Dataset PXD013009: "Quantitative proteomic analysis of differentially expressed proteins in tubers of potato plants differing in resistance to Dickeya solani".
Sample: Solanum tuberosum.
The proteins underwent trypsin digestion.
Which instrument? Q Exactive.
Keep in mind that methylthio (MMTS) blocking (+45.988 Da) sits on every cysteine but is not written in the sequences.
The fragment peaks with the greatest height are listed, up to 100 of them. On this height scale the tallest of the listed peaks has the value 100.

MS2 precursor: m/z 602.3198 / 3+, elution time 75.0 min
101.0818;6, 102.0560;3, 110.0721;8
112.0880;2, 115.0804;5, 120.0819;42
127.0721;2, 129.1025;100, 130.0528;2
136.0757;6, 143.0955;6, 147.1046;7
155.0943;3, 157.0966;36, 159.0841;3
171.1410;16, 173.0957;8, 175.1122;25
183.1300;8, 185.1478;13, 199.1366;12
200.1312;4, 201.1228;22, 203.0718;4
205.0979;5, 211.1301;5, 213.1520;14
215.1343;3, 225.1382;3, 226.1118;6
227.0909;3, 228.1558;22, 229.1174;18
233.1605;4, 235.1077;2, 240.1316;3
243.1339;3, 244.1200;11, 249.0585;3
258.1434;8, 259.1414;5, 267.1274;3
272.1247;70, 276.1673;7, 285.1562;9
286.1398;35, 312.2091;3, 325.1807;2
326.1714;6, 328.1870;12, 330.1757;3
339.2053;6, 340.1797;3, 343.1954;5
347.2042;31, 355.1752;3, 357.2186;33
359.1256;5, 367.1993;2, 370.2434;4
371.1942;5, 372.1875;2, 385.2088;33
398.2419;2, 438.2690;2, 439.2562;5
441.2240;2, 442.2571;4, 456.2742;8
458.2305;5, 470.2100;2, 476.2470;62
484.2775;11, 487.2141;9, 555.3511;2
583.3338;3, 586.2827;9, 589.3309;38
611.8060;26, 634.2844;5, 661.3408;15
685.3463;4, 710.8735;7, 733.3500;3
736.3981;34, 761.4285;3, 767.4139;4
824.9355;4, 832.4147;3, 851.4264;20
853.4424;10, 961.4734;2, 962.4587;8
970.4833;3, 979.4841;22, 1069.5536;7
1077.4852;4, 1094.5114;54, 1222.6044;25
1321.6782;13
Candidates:
#1 VGDLVVKDQDFIEATR: firm, 99%
Modifications: none; Mass error: +0.5 ppm; Explained intensity: 68%; Backbone bonds with an ion: 14 of 15; Observed mass: 1803.938 Da; Residues whose order the peaks leave open: T15-R16
Fragment matches:
  276.1673 y2
  347.2042 y3
  476.2470 y4
  589.3309 y5
  736.3981 y6
  851.4264 y7
  979.4841 y8
  1094.5114 y9
  1222.6044 y10
  611.8060 y10++
  1321.6782 y11
  661.3408 y11++
  710.8735 y12++
  767.4139 y13++
  824.9355 y14++
  853.4424 y15++
  157.0966 b2
  272.1247 b3
  385.2088 b4
  484.2775 b5
  1069.5536 b10
  259.1414 y2-NH3
  330.1757 y3-NH3
  961.4734 y8-H2O
  962.4587 y8-NH3
  1077.4852 y9-NH3
  367.1993 b4-H2O
  129.1025 a2
  201.1228 internal DL-CO
  229.1174 internal DL
  243.1339 internal IE
  286.1398 internal GDL
  328.1870 internal DLV
  343.1954 internal VKD
  372.1875 internal KDQ
  487.2141 internal KDQD
  102.0560 imm. E
  112.0880 imm. R-NH3
  120.0819 imm. F